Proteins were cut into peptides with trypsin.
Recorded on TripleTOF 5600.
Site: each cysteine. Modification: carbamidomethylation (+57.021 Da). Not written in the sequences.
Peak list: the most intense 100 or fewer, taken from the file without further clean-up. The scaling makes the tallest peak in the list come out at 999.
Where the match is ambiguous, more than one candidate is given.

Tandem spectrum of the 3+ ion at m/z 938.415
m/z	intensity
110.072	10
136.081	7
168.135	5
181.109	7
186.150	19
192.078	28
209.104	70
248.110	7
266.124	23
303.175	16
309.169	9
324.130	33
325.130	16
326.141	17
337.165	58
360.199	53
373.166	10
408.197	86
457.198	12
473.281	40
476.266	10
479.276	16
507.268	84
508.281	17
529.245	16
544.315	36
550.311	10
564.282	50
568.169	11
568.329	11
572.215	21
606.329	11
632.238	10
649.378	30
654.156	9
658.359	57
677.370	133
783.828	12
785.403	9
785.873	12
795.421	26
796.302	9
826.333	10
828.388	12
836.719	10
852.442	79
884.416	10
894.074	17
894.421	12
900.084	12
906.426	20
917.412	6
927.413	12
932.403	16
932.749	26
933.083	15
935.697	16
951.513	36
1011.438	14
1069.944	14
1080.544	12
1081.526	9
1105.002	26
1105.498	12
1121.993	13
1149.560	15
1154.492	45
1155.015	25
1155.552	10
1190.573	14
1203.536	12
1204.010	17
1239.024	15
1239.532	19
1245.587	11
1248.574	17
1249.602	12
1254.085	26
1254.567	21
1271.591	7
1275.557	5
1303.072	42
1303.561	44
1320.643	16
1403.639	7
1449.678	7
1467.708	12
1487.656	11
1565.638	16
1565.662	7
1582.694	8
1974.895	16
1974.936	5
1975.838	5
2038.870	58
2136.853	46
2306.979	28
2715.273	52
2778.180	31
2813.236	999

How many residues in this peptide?
Length: 28 residues.

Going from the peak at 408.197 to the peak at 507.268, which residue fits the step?
The match is valine (V): gap 99.071, residue mass 99.068.

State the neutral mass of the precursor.
The neutral mass is 2812.223 Da, from (m/z − 1.00728) × 3.

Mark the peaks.
| m/z | ion |
|---|---|
| 303.175 | y3 +AGR |
| 360.199 | y4 +G |
| 473.281 | y5 +L |
| 544.315 | y6 +A |
| 658.359 | y7 +N |
| 795.421 | y8 +H |
| 852.442 | y9 +G |
| 951.513 | y10 +V |
| 476.266 | y10 2+ |
| 1080.544 | y11 +E |
| 1565.638 | y15 |
| 2136.853 | y20 |
| 2306.979 | y22 +GL |
| 1203.536 | y23 2+ +V |
| 1239.024 | y24 2+ +A |
| 1303.072 | y26 2+ +GA |
| 209.104 | b2 +AH |
| 266.124 | b3 +G |
| 337.165 | b4 +A |
| 408.197 | b5 +A |
| 507.268 | b6 +V |
| 564.282 | b7 +G |
| 677.370 | b8 +L |
| 1248.574 | b13 |
| 1149.560 | y12-H3PO4 |
| 1320.643 | y14-H3PO4 |
| 1582.694 | y16-H3PO4 |
| 2038.870 | y20-H3PO4 |
| 1105.002 | y22-H3PO4 2+ |
| 1254.085 | y26-H3PO4 2+ |
| 248.110 | b3-H2O |
| 1069.944 | b21-NH3 2+ |
| 1121.993 | b23-H3PO4 2+ |
| 181.109 | a2 |
| 309.169 | a4 |
| 649.378 | a8 |
| 932.403 | precursor-H2O 3+ |
| 2813.236 | precursor |
| 572.215 | internal PTEED |
| 110.072 | imm. H |
| 1105.498 | y22-H3PO4 2+ isotope |
| 1239.532 | y24 2+ isotope |

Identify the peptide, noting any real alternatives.
AHGAAVGLPTEEDM(+15.99)GNS(+79.97)EVGHNALGAGR
Reliability: confident, 99%
Runners-up: none

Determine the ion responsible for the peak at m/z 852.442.
For m/z 852.442, the assignment is y9: the last 9 residues (GHNALGAGR), charge 1+.

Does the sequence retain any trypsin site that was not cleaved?
None.

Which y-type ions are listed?
y3, y4, y5, y6, y7, y8, y9, y10, y11, y15, y20, y22, y23, y24 and y26.

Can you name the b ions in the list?
b2, b3, b4, b5, b6, b7, b8 and b13.